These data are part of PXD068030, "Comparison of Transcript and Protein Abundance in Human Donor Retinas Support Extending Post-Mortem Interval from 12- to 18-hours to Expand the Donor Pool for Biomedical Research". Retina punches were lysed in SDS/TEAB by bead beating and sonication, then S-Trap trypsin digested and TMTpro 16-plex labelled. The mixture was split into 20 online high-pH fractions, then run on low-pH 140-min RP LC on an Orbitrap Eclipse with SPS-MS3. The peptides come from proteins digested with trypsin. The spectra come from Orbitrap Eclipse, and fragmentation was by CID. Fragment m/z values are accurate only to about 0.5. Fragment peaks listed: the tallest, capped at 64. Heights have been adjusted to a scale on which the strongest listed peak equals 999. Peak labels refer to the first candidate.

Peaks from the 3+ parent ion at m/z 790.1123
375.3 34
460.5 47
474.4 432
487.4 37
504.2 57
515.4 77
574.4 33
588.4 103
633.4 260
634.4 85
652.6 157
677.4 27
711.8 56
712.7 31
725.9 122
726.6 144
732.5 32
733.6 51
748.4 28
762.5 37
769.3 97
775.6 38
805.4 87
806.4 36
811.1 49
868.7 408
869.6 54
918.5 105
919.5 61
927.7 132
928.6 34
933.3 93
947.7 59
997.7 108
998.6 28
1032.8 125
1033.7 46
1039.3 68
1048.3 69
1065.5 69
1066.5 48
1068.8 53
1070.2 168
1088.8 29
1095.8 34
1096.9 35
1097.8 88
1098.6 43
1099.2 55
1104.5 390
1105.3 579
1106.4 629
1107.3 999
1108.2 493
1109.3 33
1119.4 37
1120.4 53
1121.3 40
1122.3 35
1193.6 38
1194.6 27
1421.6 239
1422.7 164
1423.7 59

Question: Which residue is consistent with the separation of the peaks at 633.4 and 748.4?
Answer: Measured gap 115.0 versus residue mass 115.0: a match to aspartate (D).

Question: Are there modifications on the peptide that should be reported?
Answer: Yes, the peptide is modified: a TMTpro tag on the N-terminus and a TMTpro tag on K3.

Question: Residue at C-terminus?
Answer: Arginine [R].

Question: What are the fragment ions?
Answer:
y(3)	375.3
b(3)++	474.4
a(2)	487.4
y(4)	504.2
b(2)	515.4
b(5)++ or y(10)-H2O++	588.4
y(5)	633.4
y(5) iso1	634.4
b(6)++	652.6
b(7)++	725.9
y(6)	748.4
y(7)	805.4
y(7) iso1	806.4
b(9)++	811.1
b(10)++	868.7
y(8) or y(13)-H2O++	918.5
y(13)++	927.7
b(11)++	933.3
b(3)	947.7
b(12)++	997.7
b(13)++	1048.3
y(9)	1065.5
y(9) iso1	1066.5
b(14)++	1097.8
y(10)	1193.6
y(10) iso1	1194.6
y(12)	1421.6
y(12) iso1	1422.7

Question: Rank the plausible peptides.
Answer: [TMTpro]-PIK[TMTpro]PMQFLGDEETVR (99%)